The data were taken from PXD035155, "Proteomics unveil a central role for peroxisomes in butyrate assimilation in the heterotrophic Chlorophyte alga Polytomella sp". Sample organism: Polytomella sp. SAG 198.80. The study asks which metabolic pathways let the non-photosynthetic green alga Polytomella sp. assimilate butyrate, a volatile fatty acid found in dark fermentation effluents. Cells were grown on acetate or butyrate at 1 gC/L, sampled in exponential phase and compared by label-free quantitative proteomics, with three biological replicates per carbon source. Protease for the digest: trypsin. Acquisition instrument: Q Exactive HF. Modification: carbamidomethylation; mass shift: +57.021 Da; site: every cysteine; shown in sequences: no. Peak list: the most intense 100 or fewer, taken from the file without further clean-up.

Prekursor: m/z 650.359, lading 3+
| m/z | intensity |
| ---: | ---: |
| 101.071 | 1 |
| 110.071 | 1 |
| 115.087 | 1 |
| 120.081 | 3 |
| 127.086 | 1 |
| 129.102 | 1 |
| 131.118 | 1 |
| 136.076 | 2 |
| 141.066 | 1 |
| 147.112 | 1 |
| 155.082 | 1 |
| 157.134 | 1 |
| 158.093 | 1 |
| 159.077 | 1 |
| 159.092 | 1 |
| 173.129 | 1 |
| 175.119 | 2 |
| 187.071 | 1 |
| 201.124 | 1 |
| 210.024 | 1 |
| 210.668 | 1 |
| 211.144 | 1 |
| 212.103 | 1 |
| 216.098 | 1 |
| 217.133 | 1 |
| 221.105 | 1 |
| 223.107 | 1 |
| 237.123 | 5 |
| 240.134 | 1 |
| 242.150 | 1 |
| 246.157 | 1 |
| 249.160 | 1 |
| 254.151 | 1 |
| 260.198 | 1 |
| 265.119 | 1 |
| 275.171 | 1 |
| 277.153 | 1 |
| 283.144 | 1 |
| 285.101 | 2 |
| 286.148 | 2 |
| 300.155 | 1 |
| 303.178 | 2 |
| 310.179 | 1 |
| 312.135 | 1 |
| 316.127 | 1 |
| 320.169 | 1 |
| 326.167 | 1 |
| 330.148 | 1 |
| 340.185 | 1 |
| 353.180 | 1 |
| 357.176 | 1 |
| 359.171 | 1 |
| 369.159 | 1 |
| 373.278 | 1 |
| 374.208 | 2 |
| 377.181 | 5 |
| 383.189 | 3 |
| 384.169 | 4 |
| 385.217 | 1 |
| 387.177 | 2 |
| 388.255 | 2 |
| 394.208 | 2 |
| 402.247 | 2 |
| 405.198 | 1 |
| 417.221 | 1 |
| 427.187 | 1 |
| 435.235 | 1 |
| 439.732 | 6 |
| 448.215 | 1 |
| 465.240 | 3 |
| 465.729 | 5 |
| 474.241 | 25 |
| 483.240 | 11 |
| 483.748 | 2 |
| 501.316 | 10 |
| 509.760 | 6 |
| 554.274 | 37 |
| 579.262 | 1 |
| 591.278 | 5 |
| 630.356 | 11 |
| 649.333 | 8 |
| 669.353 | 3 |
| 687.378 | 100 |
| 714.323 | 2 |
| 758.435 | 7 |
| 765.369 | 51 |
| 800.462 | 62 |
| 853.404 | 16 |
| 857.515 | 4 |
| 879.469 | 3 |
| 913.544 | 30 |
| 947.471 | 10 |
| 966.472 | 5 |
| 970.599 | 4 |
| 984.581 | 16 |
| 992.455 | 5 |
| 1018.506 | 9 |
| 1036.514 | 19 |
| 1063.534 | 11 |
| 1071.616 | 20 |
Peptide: M[+15.9949]HVVAPNLSALIGEVVGAR, probability 0.99
Modified residues: oxidation on M1
Bond coverage: 17 of 18
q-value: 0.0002
Precursor neutral mass: 1948.055 Da
Order taken from the database: M1-H2
Labelled peaks: 110.071 -> imm H, 141.066 -> internal SA-H2O, 158.093 -> y1-NH3, 159.077 -> internal SA, 173.129 -> internal LS-CO, 175.119 -> y1, 187.071 -> internal GE, 201.124 -> internal LS, 212.103 -> internal PN, 221.105 -> b2-CH4SO, 246.157 -> y2, 285.101 -> b2, 286.148 -> y3-NH3, 300.155 -> internal IGE, 303.178 -> y3, 320.169 -> b3-CH4SO, 326.167 -> b6++, 383.189 -> b7++, 384.169 -> b3, 385.217 -> y4-NH3, 402.247 -> y4, 439.732 -> b8++, 474.241 -> b9-H2O++, 483.240 -> b4, 501.316 -> y5, 509.760 -> b10-H2O++, 554.274 -> b5, 630.356 -> y6, 687.378 -> y7, 765.369 -> b7, 800.462 -> y8, 879.469 -> b18-NH3++, 913.544 -> y9, 947.471 -> b9-H2O, 984.581 -> y10, 1018.506 -> b10-H2O, 1036.514 -> b10, 1071.616 -> y11